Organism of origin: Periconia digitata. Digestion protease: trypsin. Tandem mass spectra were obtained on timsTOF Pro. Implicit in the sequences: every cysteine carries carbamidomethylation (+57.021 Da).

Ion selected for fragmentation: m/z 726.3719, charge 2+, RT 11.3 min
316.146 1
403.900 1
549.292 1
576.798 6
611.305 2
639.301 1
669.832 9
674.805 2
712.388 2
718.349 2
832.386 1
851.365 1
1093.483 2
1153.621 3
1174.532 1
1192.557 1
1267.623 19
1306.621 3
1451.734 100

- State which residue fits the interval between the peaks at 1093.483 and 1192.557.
  The distance between the peaks is 99.074, which fits the residue mass of valine (V), 99.068.

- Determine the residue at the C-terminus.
  Lysine, symbol K.

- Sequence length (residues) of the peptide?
  It contains 14 residues.

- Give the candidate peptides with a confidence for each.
  1. IADGPNATHSEVIK 0.99

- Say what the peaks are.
  SEV internal (316.146) | y(11)^2 (576.798) | b(7) (639.301) | y(13)^2 (669.832) | y(6) (712.388) | b(11) (1093.483) | b(12)-H2O (1174.532) | b(12) (1192.557) | y(12) (1267.623) | prec (1451.734)

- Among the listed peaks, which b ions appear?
  b7, b11 and b12.

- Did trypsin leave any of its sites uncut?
  Count: 0.

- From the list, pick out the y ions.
  y6, y11, y12 and y13.

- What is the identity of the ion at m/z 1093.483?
  Peak m/z 1093.483 -> b(11): the first 11 residues (IADGPNATHSE), charge 1+.